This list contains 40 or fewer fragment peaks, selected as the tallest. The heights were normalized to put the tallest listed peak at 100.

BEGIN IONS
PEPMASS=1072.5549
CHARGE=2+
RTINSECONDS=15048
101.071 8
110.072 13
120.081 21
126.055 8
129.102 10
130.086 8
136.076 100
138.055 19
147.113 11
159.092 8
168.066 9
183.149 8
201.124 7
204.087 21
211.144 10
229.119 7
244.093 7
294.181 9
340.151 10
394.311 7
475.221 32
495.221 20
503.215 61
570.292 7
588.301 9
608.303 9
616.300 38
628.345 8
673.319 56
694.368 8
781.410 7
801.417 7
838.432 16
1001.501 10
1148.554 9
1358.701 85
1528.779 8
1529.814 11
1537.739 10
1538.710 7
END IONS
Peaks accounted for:
147.11: y(1)
294.18: y(2)
781.41: y(7)
838.43: y(8)
1001.50: y(9)
1148.55: y(10)
1358.70: y(12)
340.15: b(3)
503.22: b(4)
616.30: b(5)
673.32: b(6)
129.10: y(1)-H2O
130.09: y(1)-NH3
475.22: a(4)
588.30: a(5)
183.15: int IP-CO
201.12: int LD-CO
211.14: int IP
229.12: int LD
101.07: Q immonium
120.08: F immonium
136.08: Y immonium
Proposed sequence: [Gln->pyro-Glu]-QLDYLGIPLFYGSGLTEFK
Match confidence: very strong
Modified residues: cyclisation to pyroglutamate on the N-terminus
Explained intensity: 74%
Bond coverage: 11 of 18
Source protein: Serine/threonine-protein kinase VRK2 (VRK2, Q86Y07)
Protein positions: 94-112
Order not shown by the fragments: Q1-D3, P8-L9, S13-E17

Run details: Sample from Homo sapiens. Experimental condition: material: cells; extract: HLA class I bound peptides (immunoprecipitation); fraction: SCX fraction 1. Spectra were acquired by HCD fragmentation.